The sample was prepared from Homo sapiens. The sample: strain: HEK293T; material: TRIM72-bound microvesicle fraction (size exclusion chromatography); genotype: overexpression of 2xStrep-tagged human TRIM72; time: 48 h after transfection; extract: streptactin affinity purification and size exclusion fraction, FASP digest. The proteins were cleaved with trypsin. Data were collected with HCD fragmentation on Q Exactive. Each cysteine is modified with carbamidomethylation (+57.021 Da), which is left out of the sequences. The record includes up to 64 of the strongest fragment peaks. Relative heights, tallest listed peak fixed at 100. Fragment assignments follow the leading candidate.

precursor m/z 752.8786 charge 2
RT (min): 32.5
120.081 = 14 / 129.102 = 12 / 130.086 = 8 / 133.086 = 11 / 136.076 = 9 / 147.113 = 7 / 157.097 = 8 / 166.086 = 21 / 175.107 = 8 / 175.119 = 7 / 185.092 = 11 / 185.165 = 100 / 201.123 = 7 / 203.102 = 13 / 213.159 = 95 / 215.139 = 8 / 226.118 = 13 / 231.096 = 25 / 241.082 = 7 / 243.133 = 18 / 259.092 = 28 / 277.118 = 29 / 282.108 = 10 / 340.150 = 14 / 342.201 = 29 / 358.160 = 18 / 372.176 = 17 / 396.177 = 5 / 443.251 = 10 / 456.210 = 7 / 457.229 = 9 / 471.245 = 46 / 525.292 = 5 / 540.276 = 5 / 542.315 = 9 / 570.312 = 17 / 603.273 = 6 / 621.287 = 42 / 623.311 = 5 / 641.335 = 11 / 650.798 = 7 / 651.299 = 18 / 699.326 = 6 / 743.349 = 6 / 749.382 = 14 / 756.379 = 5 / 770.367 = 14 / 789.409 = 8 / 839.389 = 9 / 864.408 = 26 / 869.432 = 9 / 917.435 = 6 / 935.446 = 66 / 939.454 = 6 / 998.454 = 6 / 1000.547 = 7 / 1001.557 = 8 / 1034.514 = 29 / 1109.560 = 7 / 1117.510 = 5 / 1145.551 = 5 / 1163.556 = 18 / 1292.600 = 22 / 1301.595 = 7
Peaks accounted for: 185.165 a2, 213.159 b2, 935.446 y8, 471.245 b4, 621.287 y5, 1034.514 y9, 342.201 b3, 277.118 y2-H2O, 259.092 int. EE, 864.408 y7, 231.096 int. TE, 1292.600 y11, 166.086 y1, 243.133 int. LE, 358.160 int. EEV, 1163.556 y10, 372.176 int. LEE, 570.312 b5, 749.382 y6, 120.081 imm. F, 340.150 int. EEV-H2O, 226.118 int. PQ, 203.102 int. TE-CO, 443.251 a4, 542.315 a5, 215.139 int. LE-CO, 241.082 int. EE-H2O, 456.210 int. PQTE, 917.435 y8-H2O, 603.273 y5-H2O, 1145.551 y10-H2O, 396.177 y3, 756.379 b7
Ranking:
* VLEEVADKPQTEF (very high, 99%)
Modifications: none
Chemical formula: C67H105N15O24
Calculated mass: 1503.7457 Da
Matched intensity: 75%
Bond coverage: 9 of 12
Organism: Homo sapiens
Order not shown by the fragments: V1-L2, P9-Q10, T11-E12